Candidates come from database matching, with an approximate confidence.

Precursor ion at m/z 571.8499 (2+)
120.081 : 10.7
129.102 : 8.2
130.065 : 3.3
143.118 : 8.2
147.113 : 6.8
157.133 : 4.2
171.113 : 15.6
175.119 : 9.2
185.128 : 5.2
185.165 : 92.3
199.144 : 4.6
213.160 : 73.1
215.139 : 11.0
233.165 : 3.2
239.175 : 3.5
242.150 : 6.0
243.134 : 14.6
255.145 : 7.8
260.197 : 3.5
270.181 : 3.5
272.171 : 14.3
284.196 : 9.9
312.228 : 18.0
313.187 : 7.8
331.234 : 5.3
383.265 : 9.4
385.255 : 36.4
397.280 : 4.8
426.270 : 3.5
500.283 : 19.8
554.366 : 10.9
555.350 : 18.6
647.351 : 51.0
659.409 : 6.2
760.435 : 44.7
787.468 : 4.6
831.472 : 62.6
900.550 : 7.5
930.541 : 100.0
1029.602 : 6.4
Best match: LVVALFDLPR
Match probability: 0.99
Formula: C55H91N13O13
Precursor mass error: -0.6 ppm
Intensity explained: 82%
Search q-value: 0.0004
Precursor neutral mass: 1141.685 Da
Explained peaks: 930.541 y8; 185.165 a2; 213.160 b2; 831.472 y7; 647.351 y5; 760.435 y6; 385.255 y3; 500.283 y4; 312.228 b3; 171.113 VA internal; 272.171 y2; 120.081 imm(F); 284.196 VAL internal; 383.265 b4; 175.119 y1; 143.118 VA-CO internal; 255.145 y2-NH3; 1029.602 y9; 185.128 AL internal; 199.144 VV internal; 157.133 AL-CO internal; 270.181 VVA internal

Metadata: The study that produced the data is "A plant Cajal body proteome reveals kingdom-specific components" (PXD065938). Sample origin: Nicotiana benthamiana. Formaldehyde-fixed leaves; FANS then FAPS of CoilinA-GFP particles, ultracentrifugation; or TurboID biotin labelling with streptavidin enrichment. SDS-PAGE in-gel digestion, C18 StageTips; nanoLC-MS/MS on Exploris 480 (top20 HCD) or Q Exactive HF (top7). Recorded for this sample: material: leaf; extract: streptavidin-enriched biotinylated proteins; treatment: biotin labelling; method: Q Exactive HF, top7; pooled peak list. Digestion was done with trypsin. The software merged each recognised isotope cluster into one peak at charge 1.